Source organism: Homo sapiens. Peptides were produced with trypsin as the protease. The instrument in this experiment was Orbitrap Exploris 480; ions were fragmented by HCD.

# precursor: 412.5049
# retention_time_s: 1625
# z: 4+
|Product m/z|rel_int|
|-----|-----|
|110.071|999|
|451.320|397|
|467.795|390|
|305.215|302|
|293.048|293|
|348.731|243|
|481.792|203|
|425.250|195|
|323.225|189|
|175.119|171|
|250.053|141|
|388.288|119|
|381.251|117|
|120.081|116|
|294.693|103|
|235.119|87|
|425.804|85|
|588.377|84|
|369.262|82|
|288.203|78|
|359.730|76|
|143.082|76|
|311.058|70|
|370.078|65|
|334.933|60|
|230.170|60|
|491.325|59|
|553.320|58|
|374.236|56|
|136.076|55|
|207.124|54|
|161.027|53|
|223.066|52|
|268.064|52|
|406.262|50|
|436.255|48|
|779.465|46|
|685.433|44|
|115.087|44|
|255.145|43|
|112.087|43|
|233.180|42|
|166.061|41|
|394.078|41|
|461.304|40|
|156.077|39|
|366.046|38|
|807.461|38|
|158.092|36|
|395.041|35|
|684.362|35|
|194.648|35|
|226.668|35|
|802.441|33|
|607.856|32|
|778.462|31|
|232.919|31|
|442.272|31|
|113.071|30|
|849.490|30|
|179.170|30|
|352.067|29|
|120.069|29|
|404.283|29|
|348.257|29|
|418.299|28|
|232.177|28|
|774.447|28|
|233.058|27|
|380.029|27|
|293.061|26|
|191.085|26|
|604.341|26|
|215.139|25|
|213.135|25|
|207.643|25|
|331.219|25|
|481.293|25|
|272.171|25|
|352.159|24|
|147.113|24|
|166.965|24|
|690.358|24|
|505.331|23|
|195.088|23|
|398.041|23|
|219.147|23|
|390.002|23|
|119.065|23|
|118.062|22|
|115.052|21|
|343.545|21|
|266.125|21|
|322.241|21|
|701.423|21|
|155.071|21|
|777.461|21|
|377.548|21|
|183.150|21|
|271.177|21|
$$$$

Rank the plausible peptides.
(+304.21)-TVRGMLPHK(+304.21)
Conf.: confident, 99%
Next best: n/a

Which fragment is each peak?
{"immonium H": 110.071, "immonium R-NH3": 112.087, "y2(2+)": 294.693, "intact tag": 305.215, "b3(2+)": 331.219, "b4(2+)": 359.730, "b1": 406.262, "b5(2+)": 425.250, "y1": 451.320, "b6(2+)": 481.792, "b2": 505.331, "y2": 588.377, "y3": 685.433, "b4-NH3": 701.423, "b5": 849.490}